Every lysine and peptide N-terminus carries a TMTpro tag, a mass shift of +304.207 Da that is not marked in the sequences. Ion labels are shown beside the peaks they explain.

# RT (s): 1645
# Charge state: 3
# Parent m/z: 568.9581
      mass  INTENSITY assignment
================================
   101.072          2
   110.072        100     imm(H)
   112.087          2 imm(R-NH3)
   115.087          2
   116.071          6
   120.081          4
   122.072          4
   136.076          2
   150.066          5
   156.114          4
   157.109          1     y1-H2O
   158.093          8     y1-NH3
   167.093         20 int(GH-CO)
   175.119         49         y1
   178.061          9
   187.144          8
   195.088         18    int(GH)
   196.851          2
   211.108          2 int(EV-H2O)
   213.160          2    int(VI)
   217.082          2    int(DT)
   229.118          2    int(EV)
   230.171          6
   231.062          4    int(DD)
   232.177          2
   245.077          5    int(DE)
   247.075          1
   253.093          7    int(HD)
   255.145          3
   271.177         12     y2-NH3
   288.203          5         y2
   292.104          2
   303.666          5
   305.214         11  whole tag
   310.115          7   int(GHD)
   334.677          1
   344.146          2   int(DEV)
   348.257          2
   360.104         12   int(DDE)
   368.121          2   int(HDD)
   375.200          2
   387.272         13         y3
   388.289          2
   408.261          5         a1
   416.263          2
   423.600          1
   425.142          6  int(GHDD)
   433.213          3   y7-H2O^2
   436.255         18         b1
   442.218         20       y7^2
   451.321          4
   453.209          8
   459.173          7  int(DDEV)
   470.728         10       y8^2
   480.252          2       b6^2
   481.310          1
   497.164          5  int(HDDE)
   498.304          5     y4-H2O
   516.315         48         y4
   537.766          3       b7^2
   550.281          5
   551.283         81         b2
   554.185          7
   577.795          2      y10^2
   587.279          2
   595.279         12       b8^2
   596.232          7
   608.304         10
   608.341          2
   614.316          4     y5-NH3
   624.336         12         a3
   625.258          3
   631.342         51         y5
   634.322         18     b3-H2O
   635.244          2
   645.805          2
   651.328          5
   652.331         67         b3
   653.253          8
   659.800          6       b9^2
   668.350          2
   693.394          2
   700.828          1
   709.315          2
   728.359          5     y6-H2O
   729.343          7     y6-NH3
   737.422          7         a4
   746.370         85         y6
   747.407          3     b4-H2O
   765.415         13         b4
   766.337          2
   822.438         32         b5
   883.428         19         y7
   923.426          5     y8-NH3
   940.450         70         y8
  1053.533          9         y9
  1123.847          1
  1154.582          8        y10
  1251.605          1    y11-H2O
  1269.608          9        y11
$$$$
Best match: MDTIGHDDEVIR
P(correct): 99%
Lower-ranked matches: n/a
Mods: only the fixed ones
Measured neutral mass: 1703.852 Da

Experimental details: The sample under study is from Mus musculus. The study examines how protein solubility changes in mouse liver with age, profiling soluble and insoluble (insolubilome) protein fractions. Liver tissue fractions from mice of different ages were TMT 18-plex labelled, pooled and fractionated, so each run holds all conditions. Sample conditions: run type: fraction series; material: liver; fraction: 15. Digest: trypsin. Mass spectrometer: Orbitrap Exploris 480. Fragmentation method: HCD.